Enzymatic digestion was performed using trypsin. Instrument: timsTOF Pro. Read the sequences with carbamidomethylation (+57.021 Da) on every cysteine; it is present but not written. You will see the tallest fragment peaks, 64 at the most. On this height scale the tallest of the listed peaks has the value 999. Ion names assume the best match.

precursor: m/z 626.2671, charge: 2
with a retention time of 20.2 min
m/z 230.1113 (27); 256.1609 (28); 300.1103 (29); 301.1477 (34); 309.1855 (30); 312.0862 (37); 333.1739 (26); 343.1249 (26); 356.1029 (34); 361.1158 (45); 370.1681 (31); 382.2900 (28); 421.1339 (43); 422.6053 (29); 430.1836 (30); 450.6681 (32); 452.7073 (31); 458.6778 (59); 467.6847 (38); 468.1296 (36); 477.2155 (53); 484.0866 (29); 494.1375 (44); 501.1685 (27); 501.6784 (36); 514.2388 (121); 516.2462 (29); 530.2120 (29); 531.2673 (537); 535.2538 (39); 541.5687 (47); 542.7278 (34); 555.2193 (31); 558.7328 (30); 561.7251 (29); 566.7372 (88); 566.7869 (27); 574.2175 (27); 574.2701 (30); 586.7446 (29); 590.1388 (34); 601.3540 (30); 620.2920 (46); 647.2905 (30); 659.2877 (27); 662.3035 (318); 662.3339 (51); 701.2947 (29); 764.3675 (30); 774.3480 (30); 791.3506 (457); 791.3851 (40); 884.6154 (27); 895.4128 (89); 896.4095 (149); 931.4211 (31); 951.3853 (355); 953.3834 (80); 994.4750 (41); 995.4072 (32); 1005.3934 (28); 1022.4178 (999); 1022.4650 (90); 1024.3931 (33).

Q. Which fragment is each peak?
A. 531.2673: y4, 662.3035: y5 +M, 791.3506: y6 +E, 951.3853: y7 +C, 1022.4178: y8 +A, 230.1113: b2 +TQ, 301.1477: b3 +A, 514.2388: y4-NH3, 467.6847: y7-NH3++, 1005.3934: y8-NH3, 566.7372: y9-H2O++, 361.1158: int. ACE

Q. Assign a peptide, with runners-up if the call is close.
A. TQACEMPVCR
Confidence: secure, 99%
Not ruled out: none found